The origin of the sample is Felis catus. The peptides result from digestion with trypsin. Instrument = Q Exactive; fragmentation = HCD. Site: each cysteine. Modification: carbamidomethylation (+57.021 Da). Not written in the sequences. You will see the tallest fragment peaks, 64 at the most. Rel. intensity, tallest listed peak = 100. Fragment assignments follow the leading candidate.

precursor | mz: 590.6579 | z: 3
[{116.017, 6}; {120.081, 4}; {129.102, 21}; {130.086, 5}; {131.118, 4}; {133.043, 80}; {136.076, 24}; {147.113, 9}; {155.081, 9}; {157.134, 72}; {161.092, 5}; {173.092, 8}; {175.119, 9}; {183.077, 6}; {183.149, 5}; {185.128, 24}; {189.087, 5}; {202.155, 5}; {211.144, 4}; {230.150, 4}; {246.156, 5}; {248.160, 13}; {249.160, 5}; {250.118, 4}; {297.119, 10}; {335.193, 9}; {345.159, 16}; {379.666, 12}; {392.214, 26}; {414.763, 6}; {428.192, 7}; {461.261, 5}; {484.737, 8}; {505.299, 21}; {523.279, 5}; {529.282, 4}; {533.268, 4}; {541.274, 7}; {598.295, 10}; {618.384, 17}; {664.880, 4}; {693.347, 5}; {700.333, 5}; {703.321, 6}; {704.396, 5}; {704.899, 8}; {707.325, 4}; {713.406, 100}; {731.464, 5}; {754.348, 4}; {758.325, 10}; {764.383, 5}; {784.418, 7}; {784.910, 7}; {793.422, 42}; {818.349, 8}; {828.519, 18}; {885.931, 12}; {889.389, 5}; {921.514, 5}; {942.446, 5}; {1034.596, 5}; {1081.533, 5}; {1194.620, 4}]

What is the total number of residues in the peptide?
It contains 16 residues.

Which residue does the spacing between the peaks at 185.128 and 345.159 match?
Peak-to-peak difference 160.031; matches cysteine (C) with carbamidomethylation, residue mass 160.031.

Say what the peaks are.
  147.113 y1+
  248.160 y2+
  335.193 y3+
  392.214 y4+
  505.299 y5+
  618.384 y6+
  731.464 y7+
  828.519 y8+
  414.763 y8++
  664.880 y12++
  713.406 y13++
  793.422 y14++
  529.282 y14+++
  185.128 b2+
  345.159 b3+
  942.446 b8+
  129.102 y1-H2O+
  130.086 y1-NH3+
  230.150 y2-H2O+
  704.396 y13-H2O++
  704.899 y13-NH3++
  784.418 y14-H2O++
  784.910 y14-NH3++
  157.134 a2+
  161.092 internal ST-CO
  183.149 internal PL-CO
  189.087 internal ST
  211.144 internal PL
  598.295 internal PSRQE
  133.043 imm. C(cam)

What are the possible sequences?
ALCPSRQEPLLIGSTK [0.99]